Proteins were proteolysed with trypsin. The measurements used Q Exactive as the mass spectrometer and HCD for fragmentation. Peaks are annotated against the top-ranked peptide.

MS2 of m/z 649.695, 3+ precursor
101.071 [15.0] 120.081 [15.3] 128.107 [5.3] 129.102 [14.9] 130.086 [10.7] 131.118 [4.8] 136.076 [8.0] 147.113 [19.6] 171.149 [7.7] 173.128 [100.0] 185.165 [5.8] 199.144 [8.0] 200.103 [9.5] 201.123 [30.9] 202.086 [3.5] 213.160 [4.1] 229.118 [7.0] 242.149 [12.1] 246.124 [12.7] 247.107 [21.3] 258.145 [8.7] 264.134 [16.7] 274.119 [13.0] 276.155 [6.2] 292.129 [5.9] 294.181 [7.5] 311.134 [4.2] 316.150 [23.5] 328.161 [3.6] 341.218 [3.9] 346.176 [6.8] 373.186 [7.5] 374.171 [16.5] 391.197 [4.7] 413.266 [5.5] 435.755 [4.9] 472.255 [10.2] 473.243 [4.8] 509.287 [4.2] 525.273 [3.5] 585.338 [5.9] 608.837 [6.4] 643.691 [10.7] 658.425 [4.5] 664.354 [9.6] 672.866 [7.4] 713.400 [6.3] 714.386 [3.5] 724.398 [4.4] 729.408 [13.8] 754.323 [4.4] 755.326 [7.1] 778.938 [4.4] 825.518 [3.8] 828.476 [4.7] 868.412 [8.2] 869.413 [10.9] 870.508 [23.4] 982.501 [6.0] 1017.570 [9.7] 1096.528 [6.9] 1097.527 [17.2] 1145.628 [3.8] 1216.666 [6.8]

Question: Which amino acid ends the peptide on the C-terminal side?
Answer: Lysine, symbol K.

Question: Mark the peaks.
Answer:
| m/z | ion |
|---|---|
| 147.11 | y1 +K |
| 276.16 | y2 +E |
| 658.43 | y5 +RLL |
| 870.51 | y7 +PD |
| 435.76 | y7^2 |
| 1017.57 | y8 +F |
| 509.29 | y8^2 |
| 1145.63 | y9 +Q |
| 1216.67 | y10 +A |
| 608.84 | y10^2 |
| 672.87 | y11^2 +Q |
| 729.41 | y12^2 +L |
| 778.94 | y13^2 +V |
| 828.48 | y14^2 +V |
| 292.13 | b2 +QY |
| 391.20 | b3 +V |
| 129.10 | y1-H2O |
| 130.09 | y1-NH3 |
| 258.15 | y2-H2O |
| 664.35 | y11-NH3^2 |
| 274.12 | b2-H2O |
| 373.19 | b3-H2O |
| 374.17 | b3-NH3 |
| 472.26 | b4-H2O |
| 473.24 | b4-NH3 |
| 585.34 | b5-H2O |
| 713.40 | b6-H2O |
| 714.39 | b6-NH3 |
| 101.07 | a1 |
| 264.13 | a2 |
| 643.69 | precursor-H2O^3 |
| 171.15 | internal VV-CO |
| 185.17 | internal VL-CO |
| 199.14 | internal VV |
| 200.10 | internal QA |
| 213.16 | internal VL |
| 242.15 | internal LQ |
| 328.16 | internal QAQ |
| 341.22 | internal VLQ |
| 724.40 | internal PDRLLE |
| 120.08 | F immonium |
| 136.08 | Y immonium |

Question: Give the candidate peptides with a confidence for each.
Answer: QYVVLQAQFPDRLLEK
Chance of being right: 0.99
Next best: none

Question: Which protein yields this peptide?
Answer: Complement C3 (LOC106595495, A0A1S3QRL5), residues 107 to 122; it is shared, with other genes numbering 2.

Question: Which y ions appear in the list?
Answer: y1, y2, y5, y7, y8, y9, y10, y11, y12, y13 and y14.

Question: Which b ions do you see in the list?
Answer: b2 and b3.

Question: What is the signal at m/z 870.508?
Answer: The ion observed at m/z 870.508 is y7. It represents the last 7 residues (PDRLLEK), charge 1+.